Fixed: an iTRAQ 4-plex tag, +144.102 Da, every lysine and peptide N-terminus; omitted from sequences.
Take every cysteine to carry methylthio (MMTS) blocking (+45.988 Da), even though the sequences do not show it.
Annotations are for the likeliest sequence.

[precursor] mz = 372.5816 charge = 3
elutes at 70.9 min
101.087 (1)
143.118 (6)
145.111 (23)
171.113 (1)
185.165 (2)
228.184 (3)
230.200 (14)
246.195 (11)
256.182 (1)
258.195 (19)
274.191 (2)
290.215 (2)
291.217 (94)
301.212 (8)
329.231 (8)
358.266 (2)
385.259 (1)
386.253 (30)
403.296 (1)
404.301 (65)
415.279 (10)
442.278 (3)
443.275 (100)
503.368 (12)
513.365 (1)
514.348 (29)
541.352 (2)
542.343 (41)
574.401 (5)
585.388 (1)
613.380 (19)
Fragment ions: 291.217 -> y_1 +K; 404.301 -> y_2 +I; 503.368 -> y_3 +V; 574.401 -> y_4 +A; 258.195 -> b_1 +L; 329.231 -> b_2 +A; 386.253 -> b_3 +G; 443.275 -> b_4 +G; 542.343 -> b_5 +V; 613.380 -> b_6 +A; 274.191 -> y_1-NH3; 230.200 -> a_1; 415.279 -> a_4; 514.348 -> a_5; 585.388 -> a_6; 143.118 -> VA-CO internal; 171.113 -> VA internal; 145.111 -> intact tag
Putative peptide: LAGGVAVIK (near certain, 99%)
Mods: only the fixed ones
Molecular formula: C46[13C]6H94N12[15N]2O12
Calculated mass: 1114.7318 Da
Precursor mass error: -7.9 ppm
Intensity explained: 92%
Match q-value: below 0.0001
Source protein: Chaperonin GroEL (groEL, B5EN19)
Species: Acidithiobacillus ferrooxidans
Neutral mass: 1114.723 Da

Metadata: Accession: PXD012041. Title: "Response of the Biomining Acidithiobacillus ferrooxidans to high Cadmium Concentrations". Biological source: Acidithiobacillus ferrooxidans ATCC 53993. Cells washed, sonicated; proteins precipitated, reduced (TCEP), alkylated (MMTS), trypsin-digested, iTRAQ 4-plex labelled (114 control, 115 adapted 100 mM CdSO4, 116 75 mM CdSO4 shock), pooled; nanoLC C18 250 min gradient, TripleTOF 5600 IDA. Experimental condition: strain: ATCC 53993; material: cells; itraq mix: control (114), adapted to 100 mM CdSO4 (115), 60 min shock in 75 mM CdSO4 (116). The digesting enzyme was trypsin. The spectra were recorded on TripleTOF 5600.